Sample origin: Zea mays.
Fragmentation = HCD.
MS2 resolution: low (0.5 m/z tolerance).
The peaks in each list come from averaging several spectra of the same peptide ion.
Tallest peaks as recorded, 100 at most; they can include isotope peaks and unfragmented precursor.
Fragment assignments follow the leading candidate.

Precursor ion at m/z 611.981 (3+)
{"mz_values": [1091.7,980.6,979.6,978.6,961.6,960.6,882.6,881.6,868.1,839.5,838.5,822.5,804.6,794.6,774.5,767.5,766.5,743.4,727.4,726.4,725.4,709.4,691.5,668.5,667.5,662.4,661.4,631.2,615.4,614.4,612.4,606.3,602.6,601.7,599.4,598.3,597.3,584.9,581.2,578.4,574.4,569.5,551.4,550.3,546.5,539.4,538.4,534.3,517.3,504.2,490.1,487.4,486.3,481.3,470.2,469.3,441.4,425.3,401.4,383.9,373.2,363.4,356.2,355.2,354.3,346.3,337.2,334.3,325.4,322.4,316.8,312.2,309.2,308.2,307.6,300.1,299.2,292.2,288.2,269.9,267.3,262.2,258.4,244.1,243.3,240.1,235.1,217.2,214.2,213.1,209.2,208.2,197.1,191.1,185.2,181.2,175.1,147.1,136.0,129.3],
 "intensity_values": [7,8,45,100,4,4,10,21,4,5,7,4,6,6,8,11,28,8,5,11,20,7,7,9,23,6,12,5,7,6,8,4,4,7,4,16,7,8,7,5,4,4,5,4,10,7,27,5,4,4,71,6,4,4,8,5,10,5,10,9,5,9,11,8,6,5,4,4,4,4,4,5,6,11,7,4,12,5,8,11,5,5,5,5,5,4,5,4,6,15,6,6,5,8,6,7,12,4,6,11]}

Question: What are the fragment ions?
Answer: 175.1 [y1] | 208.2 [b2-H2O] | 209.2 [b2-NH3] | 269.9 [y4(2+)] | 288.2 [y2] | 308.2 [b5(2+)] | 356.2 [b3-NH3] | 373.2 [b3] | 383.9 [y6(2+)] | 401.4 [y3] | 441.4 [y7(2+)] | 469.3 [b4-H2O] | 470.2 [b4-NH3] | 490.1 [y8(2+)] | 538.4 [y4] | 539.4 [y4 M+1] | 546.5 [y9(2+)] | 597.3 [b5-H2O] | 598.3 [b5-NH3] | 599.4 [b5-NH3 M+1] | 615.4 [b5] | 667.5 [y5] | 668.5 [y5 M+1] | 725.4 [b6-H2O] | 726.4 [b6-H2O M+1] | 743.4 [b6] | 766.5 [y6] | 767.5 [y6 M+1] | 838.5 [b7-H2O] | 881.6 [y7] | 882.6 [y7 M+1] | 978.6 [y8] | 979.6 [y8 M+1] | 1091.7 [y9]

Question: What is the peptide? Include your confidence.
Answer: QPM[Oxidation]NQQIPDVEHLLR, probability 0.99

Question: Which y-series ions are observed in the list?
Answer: y1, y2, y3, y4, y5, y6, y7, y8 and y9.

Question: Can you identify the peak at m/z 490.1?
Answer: The peak at m/z 490.1 comes from y8(2+), that is, the last 8 residues (PDVEHLLR), charge 2+.

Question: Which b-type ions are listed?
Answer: b3, b5 and b6.